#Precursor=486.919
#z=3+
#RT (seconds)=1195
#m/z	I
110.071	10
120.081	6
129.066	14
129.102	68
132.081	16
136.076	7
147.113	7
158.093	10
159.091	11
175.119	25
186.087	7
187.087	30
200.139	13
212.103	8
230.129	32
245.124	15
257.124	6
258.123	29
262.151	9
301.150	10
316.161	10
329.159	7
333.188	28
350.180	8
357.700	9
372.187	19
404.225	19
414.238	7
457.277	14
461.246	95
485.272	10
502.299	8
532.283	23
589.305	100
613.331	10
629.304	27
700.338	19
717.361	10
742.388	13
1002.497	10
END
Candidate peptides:
- AWAKGDIQGAGAASR, probability 0.99
Mods: none
Molecular formula: C62H99N21O20
Monoisotopic mass: 1457.7375 Da
Explained intensity: 73%
Precursor neutral mass: 1457.735 Da
Peak assignments:
* 129.066 = internal-GA
* 158.093 = y1-NH3
* 159.091 = imm(W)
* 175.119 = y1
* 186.087 = internal-QG
* 200.139 = internal-AK
* 230.129 = a2
* 245.124 = y2-NH3
* 257.124 = internal-QGA
* 258.123 = b2
* 262.151 = y2
* 301.150 = internal-KGD
* 316.161 = y3-NH3
* 329.159 = b3
* 333.188 = y3
* 350.180 = y8-H2O 2+
* 372.187 = internal-AKGD
* 404.225 = y4
* 461.246 = y5
* 532.283 = y6
* 589.305 = y7
* 629.304 = b6
* 700.338 = y8-NH3
* 717.361 = y8
* 742.388 = b7
* 1002.497 = y11

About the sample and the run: Sample conditions: run type: standard. The experiment used HCD for fragmentation. The peptides are synthetic standards.